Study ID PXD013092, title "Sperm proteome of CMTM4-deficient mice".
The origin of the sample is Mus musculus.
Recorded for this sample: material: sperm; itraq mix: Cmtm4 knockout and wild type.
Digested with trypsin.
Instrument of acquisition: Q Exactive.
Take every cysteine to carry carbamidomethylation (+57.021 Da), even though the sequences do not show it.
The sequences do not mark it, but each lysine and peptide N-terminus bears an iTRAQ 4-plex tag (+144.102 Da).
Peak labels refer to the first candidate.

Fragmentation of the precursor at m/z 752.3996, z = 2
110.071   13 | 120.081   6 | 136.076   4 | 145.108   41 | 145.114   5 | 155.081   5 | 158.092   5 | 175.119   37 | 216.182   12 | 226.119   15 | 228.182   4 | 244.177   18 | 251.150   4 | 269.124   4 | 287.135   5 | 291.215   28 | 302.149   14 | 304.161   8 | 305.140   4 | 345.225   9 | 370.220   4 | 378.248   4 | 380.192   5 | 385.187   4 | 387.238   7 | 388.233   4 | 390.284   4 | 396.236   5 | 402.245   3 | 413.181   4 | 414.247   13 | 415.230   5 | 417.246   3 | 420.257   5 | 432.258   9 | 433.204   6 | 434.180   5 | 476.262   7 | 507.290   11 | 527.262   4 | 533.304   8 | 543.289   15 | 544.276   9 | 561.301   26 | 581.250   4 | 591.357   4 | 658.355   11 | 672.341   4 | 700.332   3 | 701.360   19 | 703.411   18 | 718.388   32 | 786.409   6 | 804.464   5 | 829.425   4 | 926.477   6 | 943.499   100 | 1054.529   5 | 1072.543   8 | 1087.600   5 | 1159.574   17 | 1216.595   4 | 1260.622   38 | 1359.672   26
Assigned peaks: 120.081 -> immonium F | 145.108 -> whole tag | 155.081 -> internal PG | 158.092 -> y1-NH3 | 175.119 -> y1 | 216.182 -> a1 | 226.119 -> internal PQ | 244.177 -> b1 | 287.135 -> y2-NH3 | 302.149 -> internal PGF | 304.161 -> y2 | 345.225 -> b2 | 380.192 -> internal PQPG | 414.247 -> b3-H2O | 417.246 -> y3 | 432.258 -> b3 | 527.262 -> internal PQPGF | 533.304 -> a4 | 543.289 -> b4-H2O | 544.276 -> internal PGFLE | 561.301 -> b4 | 658.355 -> b5 | 701.360 -> y6-NH3 | 718.388 -> y6 | 786.409 -> b6 | 829.425 -> y7-NH3 | 926.477 -> y8-NH3 | 943.499 -> y8 | 1054.529 -> y9-H2O | 1072.543 -> y9 | 1159.574 -> y10 | 1260.622 -> y11
Call: VTSEPQPGFLER
Confidence: 99%
PTMs: only the fixed ones
Chemical formula: C64[13C]3H106N17[15N]O21
Intensity explained: 70%
Backbone bonds with an ion: 9 of 11
Source protein: Transmembrane protein 43 (Tmem43, Q9DBS1)
Neutral mass: 1502.785 Da